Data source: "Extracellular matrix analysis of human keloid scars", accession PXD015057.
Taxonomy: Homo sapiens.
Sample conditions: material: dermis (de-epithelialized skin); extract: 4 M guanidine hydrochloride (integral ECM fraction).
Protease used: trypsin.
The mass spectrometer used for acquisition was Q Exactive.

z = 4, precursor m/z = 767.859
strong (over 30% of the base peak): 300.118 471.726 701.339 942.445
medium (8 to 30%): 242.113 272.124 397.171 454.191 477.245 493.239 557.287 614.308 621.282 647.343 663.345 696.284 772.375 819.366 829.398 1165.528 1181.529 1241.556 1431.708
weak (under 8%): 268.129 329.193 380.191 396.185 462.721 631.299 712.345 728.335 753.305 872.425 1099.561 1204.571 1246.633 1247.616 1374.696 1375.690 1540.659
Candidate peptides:
- GLP[+15.9949]GPPGAPGPQGFQGPP[+15.9949]GEP[+15.9949]GEP[+15.9949]GASGPMGPR [speculative]
- GLPGPP[+15.9949]GAPGPQGFQGPP[+15.9949]GEP[+15.9949]GEP[+15.9949]GASGPMGPR [speculative]
- GLPGPPGAP[+15.9949]GPQGFQGPP[+15.9949]GEP[+15.9949]GEP[+15.9949]GASGPMGPR [speculative]
Assignments (top candidate): 942.445 (y10), 471.726 (y10 2+), 300.118 (internal-P[+15.9949]GE), 701.339 (y7), 614.308 (y6), 829.398 (y9), 1241.556 (y13), 397.171 (internal-PP[+15.9949]GE), 493.239 (internal-P[+15.9949]GPPGA), 557.287 (y5), 663.345 (b8), 772.375 (y8), 819.366 (y17 2+), 477.245 (internal-PPGAPG), 242.113 (internal-P[+15.9949]GA), 1431.708 (b16), 621.282 (y13 2+), 396.185 (internal-QGPP[+15.9949]), 1540.659 (y16), 329.193 (y3), 380.191 (internal-PGPQ), 462.721 (y10-H2O 2+), 268.129 (internal-P[+15.9949]GP), 1099.561 (b13)